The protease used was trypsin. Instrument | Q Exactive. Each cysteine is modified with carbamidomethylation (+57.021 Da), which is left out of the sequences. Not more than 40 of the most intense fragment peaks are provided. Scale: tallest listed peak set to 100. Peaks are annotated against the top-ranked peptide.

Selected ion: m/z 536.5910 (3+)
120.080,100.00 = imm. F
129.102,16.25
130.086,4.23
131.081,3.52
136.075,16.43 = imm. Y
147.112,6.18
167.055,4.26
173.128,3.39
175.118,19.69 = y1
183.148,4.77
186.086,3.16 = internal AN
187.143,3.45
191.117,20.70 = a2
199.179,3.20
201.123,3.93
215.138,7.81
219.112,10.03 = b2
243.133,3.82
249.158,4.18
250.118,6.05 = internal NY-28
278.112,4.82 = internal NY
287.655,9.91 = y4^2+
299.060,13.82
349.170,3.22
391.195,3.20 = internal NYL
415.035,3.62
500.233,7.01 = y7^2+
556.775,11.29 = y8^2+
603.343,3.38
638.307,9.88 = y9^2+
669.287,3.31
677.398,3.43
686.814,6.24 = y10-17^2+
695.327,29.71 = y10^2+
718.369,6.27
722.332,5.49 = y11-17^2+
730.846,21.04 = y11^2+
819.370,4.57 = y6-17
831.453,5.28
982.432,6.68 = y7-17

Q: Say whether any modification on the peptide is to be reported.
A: No.

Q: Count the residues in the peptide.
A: 12 residues long.

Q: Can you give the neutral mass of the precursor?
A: 1606.751 Da, the result of (m/z minus 1.00728) times 3.

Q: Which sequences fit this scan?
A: FANYLYFDRQDR - 0.99

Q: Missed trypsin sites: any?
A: The enzyme failed to cut after R9, giving a count of 1.